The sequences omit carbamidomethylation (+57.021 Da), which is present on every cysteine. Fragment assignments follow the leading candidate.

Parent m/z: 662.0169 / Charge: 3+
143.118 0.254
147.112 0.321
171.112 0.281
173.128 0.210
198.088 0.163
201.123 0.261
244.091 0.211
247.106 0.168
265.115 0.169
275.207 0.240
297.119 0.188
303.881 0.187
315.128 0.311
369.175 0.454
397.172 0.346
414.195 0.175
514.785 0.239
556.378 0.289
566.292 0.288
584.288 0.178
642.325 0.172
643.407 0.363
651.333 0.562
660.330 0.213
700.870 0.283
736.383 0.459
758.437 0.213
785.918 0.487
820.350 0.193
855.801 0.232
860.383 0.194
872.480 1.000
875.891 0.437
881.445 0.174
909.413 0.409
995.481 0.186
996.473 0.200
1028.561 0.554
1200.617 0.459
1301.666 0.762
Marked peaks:
mz,ion
147.112,y1+ +K
275.207,y2+ +K
556.378,y5+ +PAL
643.407,y6+ +S
758.437,y7+ +D
872.480,y8+ +N
1028.561,y10+ +GV
514.785,y10++
1200.617,y12+ +GD
1301.666,y13+ +T
651.333,y13++
700.870,y14++ +V
736.383,y15++ +A
785.918,y16++ +V
244.091,b2+ +QD
315.128,b3+ +A
414.195,b4+ +V
642.325,y13-H2O++
297.119,b3-H2O+
397.172,b4-NH3+
566.292,b6-H2O+
995.481,b11-H2O+
996.473,b11-NH3+
143.118,AV-CO internal
171.112,AV internal
173.128,VT-CO internal
201.123,VT internal
Match: QDAVVAVTGDGVNDSPALKK
Certainty: secure, 99%
Modifications: none
Formula: C84H142N24O31
Calculated mass: 1983.0273 Da
Error: +0.8 ppm
Explained intensity: 75%
Bonds covered: 14 of 19
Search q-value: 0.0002
Order not shown by the fragments: Q1-D2, G9-D10, G11-V12, P16-L18

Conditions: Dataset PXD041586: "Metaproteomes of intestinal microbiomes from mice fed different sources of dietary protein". Fecal pellets bead-beaten in SDT buffer, FASP with trypsin digestion; 600 ng peptides on 75 cm C18 EASY-Spray column, 140-min gradient, Q Exactive HF data-dependent acquisition; spectral counting. Sample details: strain: C57BL/6J; material: feces; treatment: 20% casein protein diet. Enzymatic digestion was performed using trypsin. The instrument was Q Exactive HF, and the fragmentation method was HCD.